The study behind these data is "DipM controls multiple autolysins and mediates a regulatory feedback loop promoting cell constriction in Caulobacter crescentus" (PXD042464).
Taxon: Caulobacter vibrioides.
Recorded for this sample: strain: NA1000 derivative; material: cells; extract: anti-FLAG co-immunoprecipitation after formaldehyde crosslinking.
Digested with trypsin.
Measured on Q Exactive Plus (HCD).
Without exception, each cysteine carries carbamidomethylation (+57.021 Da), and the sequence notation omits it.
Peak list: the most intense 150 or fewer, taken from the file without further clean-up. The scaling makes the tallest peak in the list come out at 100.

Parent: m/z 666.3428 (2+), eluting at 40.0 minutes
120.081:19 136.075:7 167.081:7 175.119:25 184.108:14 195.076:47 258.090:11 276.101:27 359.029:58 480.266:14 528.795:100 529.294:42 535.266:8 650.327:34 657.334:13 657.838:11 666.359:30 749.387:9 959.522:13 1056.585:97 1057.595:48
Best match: QM(+15.99)PPLVFAGEAR [90%]
Mods: oxidation on M2
Theoretical neutral mass: 1330.6704 Da
Mass error: +0.5 ppm
Bonds covered: 5 of 11
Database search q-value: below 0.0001
Precursor neutral mass: 1330.671 Da
Assigned peaks:
  120.081 F immonium
  175.119 y1
  258.090 b2-H2O
  276.101 b2
  480.266 y9++
  528.795 y10++
  529.294 y10++ 13C
  650.327 y6
  657.334 precursor-H2O++
  657.838 precursor-H2O++ 13C
  749.387 y7
  959.522 y9
  1056.585 y10
  1057.595 y10 13C